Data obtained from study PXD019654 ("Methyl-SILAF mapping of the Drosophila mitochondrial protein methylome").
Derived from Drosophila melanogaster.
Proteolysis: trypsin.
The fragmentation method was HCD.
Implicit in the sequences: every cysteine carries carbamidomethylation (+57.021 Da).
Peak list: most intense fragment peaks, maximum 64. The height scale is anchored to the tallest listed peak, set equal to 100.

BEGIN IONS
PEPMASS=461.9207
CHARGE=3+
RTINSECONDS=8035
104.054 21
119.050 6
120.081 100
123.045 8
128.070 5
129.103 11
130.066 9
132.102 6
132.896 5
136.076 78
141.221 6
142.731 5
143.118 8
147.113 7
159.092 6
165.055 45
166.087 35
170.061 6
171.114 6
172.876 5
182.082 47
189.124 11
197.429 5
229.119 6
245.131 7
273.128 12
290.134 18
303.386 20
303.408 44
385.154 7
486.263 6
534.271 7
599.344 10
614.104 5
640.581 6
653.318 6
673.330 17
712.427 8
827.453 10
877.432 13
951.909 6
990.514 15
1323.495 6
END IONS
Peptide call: LDKELIDYIVY (confidence 0.99)
Chemical formula: C66H102N12O20 | Theoretical neutral mass: 1382.7333 Da | Organism: Drosophila melanogaster | Measured neutral mass: 1382.740 Da | Specificity: one end was not made by the enzyme | Order taken from the database: L1-D2, K3-E4, I9-V10
Assignments:
* 136.076 = immonium Y
* 182.082 = y1
* 229.119 = b2
* 486.263 = b4
* 599.344 = b5
* 712.427 = b6
* 827.453 = b7
* 990.514 = b8